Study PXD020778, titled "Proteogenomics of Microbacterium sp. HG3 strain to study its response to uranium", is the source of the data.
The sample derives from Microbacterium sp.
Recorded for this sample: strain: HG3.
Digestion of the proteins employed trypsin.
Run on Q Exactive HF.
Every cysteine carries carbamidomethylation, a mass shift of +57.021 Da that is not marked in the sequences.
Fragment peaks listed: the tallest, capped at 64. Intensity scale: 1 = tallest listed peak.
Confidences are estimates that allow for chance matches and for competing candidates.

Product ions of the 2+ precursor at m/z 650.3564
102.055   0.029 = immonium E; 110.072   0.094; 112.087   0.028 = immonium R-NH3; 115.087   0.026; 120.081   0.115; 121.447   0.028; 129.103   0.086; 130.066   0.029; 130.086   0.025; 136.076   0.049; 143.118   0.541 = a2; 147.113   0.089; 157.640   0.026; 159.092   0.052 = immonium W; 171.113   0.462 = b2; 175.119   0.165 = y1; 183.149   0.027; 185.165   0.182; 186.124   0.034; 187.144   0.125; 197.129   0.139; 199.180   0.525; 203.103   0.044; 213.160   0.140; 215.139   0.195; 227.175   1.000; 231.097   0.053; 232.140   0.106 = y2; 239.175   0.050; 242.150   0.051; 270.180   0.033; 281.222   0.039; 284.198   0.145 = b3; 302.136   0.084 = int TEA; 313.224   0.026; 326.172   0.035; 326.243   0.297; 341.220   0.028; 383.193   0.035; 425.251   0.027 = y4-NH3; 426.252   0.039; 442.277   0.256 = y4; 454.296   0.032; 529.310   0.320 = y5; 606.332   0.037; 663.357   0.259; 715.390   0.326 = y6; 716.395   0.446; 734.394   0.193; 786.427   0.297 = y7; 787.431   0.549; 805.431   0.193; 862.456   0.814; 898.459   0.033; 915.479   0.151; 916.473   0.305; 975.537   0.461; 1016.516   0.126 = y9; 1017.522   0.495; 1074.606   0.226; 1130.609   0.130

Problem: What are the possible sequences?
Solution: GILTEAWSPLGR (0.99)

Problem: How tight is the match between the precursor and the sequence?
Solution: That is an error of 0.0 ppm, since the calculated m/z is 650.3564.